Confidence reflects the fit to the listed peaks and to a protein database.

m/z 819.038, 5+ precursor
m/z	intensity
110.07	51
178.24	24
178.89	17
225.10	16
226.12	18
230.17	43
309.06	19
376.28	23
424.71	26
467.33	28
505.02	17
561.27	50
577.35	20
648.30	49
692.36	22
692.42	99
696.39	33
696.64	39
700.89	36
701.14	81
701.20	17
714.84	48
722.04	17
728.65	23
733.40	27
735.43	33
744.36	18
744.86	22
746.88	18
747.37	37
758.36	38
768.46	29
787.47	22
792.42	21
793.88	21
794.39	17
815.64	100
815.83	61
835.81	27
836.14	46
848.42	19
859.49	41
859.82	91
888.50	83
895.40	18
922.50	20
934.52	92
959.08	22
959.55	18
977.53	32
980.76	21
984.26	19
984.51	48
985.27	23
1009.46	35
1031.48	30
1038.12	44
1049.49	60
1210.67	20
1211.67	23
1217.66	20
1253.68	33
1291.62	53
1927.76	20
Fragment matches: 376.28 y1 +K(tmt) | 467.33 y4++ +SIK(tmt) | 1038.12 y12++ | 692.42 y12+++ | 735.43 y13+++ +E | 768.46 y14+++ +V | 835.81 y16+++ +SD | 859.49 y17+++ +A | 888.50 y18+++ +S | 561.27 b3 +(tmt)-SED | 648.30 b4 +S | 747.37 b5 +V | 848.42 b6 +T | 1049.49 b9 +GSG | 1291.62 b11 +LE | 714.84 b12++ +H | 758.36 b13++ +S | 793.88 b14++ +A | 1031.48 b9-H2O | 815.64 precursor-NH3^5 | 225.10 int(HS) | 110.07 immonium H | 230.17 tag ion | 815.83 precursor-NH3^5 isotope | 836.14 y16+++ isotope | 859.82 y17+++ isotope
Top candidate: (tmt)-SEDSVTGSGLEHSASDVEPGK(tmt)EESWVSIK(tmt)K(tmt) (confidence 0.90)
PTMs: a TMT 6/10/11-plex tag on the N-terminus, a TMT 6/10/11-plex tag on K21, a TMT 6/10/11-plex tag on K29 and a TMT 6/10/11-plex tag on K30 | Molecular formula: C166[13C]16H292N40[15N]4O61 | Theoretical neutral mass: 4090.1518 Da | Bond coverage: 14 of 29 | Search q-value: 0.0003 | Neutral mass: 4090.154 Da | Order not fixed by the main ion series: S1-D3, G7-G9, L10-E11, S15-D16, P19-V26, S27-K29

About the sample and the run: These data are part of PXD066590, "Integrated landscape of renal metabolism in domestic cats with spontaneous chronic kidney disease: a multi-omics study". The sample was prepared from Felis catus. Experimental condition: material: kidney medulla. Digested with trypsin. Recorded on Orbitrap Fusion Lumos.